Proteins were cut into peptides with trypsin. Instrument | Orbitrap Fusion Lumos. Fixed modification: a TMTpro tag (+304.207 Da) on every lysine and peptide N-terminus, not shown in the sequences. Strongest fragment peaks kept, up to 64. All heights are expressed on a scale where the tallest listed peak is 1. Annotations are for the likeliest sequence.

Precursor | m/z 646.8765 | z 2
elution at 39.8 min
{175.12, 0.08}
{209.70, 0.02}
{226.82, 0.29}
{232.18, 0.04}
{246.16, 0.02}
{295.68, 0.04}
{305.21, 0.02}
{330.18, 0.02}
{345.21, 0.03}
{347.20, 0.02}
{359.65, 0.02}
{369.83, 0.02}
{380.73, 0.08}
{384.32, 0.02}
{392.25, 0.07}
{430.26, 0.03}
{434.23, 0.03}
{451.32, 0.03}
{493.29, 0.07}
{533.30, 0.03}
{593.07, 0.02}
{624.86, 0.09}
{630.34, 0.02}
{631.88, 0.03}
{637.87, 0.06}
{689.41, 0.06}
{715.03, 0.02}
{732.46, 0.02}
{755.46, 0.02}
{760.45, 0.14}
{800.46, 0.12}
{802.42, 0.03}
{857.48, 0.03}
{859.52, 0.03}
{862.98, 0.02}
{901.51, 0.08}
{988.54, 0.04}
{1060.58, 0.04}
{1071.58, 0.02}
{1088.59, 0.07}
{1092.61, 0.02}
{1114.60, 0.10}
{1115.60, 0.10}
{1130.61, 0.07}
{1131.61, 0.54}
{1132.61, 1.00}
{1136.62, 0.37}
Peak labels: y1 at 175.12, y2 at 246.16, y3 at 347.20, y4 at 434.23, y5 at 533.30, y8 at 800.46, y9 at 901.51, b1 at 392.25, b2 at 493.29, b4 at 689.41, b5 at 760.45, b6 at 859.52, y3-NH3 at 330.18, a5 at 732.46, precursor-H2O^2 at 637.87, whole tag at 305.21
Peptide call: STPVAVSTAR
Confidence in the match: high, 99%
Other contenders: none
Mods: only the fixed ones
Formula: C49[13C]7H98N14[15N]2O18
Calculated monoisotopic mass: 1291.7421 Da
Matched intensity: 21%
Backbone bonds with an ion: 8 of 9
Precursor neutral mass: 1291.738 Da
Order not fixed by the main ion series: P3-V4